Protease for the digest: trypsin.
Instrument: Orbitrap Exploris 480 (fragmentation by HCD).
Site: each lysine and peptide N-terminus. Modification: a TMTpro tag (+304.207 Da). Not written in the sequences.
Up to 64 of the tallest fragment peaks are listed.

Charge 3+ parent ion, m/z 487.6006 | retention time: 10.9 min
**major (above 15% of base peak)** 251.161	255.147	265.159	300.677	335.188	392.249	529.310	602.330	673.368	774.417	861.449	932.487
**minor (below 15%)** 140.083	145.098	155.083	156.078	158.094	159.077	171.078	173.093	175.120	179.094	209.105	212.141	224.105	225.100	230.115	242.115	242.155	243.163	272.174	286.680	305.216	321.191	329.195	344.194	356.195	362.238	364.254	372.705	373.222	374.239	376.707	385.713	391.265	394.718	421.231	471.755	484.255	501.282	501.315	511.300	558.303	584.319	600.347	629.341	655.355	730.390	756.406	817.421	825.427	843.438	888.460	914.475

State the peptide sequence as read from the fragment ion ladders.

Precursor neutral mass is 1459.780 Da (m/z 487.6006, charge state 3+).

In the y series, reading runs from the C-terminus and begins at water plus a proton (19.018):
y1 175.120: +156.102 = R
y2 272.174: +97.054 = P
y3 373.222: +101.048 = T
y4 501.282: +128.060 = Q
y5 602.330: +101.048 = T
y6 673.368: +71.038 = A
y7 774.417: +101.049 = T
y8 861.449: +87.032 = S
y9 932.487: +71.038 = A
Intact peptide (MH+) less the final y ion: 528.30 = a gap that could be H + S, after taking off the terminal +304.21

The b-ion series, read from the N-terminus, with a start of 1.007 (one proton):
b1 392.249: +391.242 = S with the terminal +304.21
b2 529.310: +137.061 = H
b3 600.347: +71.037 = A

Matched peptide: SHASTATQTPR. Calculated mass: 1459.770 Da.

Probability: 99%
Peaks accounted for:
internal TA-28	145.098
internal TA-18	155.083
y1-17	158.094
internal AS	159.077
internal TA	173.093
y1	175.120
internal HA	209.105
internal TQ	230.115
y2-17	255.147
b2^2	265.159
y2	272.174
b3^2	300.677
whole tag	305.216
b4-18^2	335.188
b4^2	344.194
y3-17	356.195
a1	364.254
y3	373.222
b5-18^2	385.713
b1	392.249
b5^2	394.718
b6-18^2	421.231
b7-18^2	471.755
y4-17	484.255
y4	501.282
a2	501.315
b2-18	511.300
b2	529.310
y5-18	584.319
b3	600.347
y5	602.330
y6-18	655.355
y6	673.368
y7-18	756.406
y7	774.417
y8-18	843.438
y8	861.449
y9-18	914.475
y9	932.487